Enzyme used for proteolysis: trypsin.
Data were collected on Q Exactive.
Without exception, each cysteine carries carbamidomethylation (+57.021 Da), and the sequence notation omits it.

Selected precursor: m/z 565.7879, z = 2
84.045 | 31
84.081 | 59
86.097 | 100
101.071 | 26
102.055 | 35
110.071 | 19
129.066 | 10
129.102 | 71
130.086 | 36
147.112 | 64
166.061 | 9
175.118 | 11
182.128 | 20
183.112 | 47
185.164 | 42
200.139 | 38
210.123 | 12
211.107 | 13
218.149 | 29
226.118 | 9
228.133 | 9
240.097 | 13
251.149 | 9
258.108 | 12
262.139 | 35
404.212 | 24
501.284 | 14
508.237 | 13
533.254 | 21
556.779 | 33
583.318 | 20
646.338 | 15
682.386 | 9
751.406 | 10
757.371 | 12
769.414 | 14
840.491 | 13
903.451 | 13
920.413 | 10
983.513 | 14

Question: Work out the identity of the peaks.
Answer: immonium L/I (86.097), y1-18 (129.102), y1 (147.112), immonium K-17 (84.081), a2 (200.139), y1-17 (130.086), immonium E (102.055), parent-18^2 (556.779), immonium E-18 (84.045), y2 (218.149), a1 (101.071), y4 (404.212), y5 (533.254), y6 (646.338), b2-17 (211.107), internal EQ-18 (240.097), y7-17 (757.371), b2-18 (210.123), internal EQ (258.108), b2 (228.133)

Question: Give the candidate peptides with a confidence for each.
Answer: QVEQLEGEAK
Assignment confidence: 99%

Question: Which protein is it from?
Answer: Golgin A3 (GOLGA3, A0A671TGZ9), residues 997 to 1006.

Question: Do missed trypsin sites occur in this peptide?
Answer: Zero missed sites.